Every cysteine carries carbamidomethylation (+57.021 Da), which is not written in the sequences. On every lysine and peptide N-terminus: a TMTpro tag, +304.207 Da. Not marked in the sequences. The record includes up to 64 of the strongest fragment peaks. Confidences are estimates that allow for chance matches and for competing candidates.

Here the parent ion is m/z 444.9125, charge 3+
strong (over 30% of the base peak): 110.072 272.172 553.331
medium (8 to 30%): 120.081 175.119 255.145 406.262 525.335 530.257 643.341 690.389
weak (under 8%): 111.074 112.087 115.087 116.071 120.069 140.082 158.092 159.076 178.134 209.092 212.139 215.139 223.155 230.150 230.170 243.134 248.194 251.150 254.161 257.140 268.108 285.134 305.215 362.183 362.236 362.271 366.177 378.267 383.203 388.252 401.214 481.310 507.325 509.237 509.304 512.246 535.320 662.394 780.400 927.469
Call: TFHIEEPR (confident)
Chemical formula: C54[13C]7H94N14[15N]2O17; Explained intensity: 91%; Bonds covered: 7 of 7; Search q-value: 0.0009; Measured neutral mass: 1331.716 Da; Order taken from the database: none
Fragment assignments: 110.072 imm(H), 111.074 imm(H) isotope, 112.087 imm(R-NH3), 120.081 imm(F), 158.092 y1-NH3, 175.119 y1, 215.139 int IE-CO, 223.155 int HI-CO, 243.134 int IE, 251.150 int HI, 254.161 y2-H2O, 255.145 y2-NH3, 257.140 int FH-CO, 272.172 y2, 285.134 int FH, 305.215 whole tag, 378.267 a1, 383.203 y3-H2O, 401.214 y3, 406.262 b1, 509.237 int HIEE, 512.246 y4-H2O, 525.335 a2, 530.257 y4, 535.320 b2-H2O, 553.331 b2, 643.341 y5, 662.394 a3, 690.389 b3, 780.400 y6, 927.469 y7

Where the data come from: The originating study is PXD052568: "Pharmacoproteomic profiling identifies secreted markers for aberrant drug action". The biological source of the sample is Homo sapiens. Sample conditions: strain: HepaRG. The proteins had been digested by trypsin.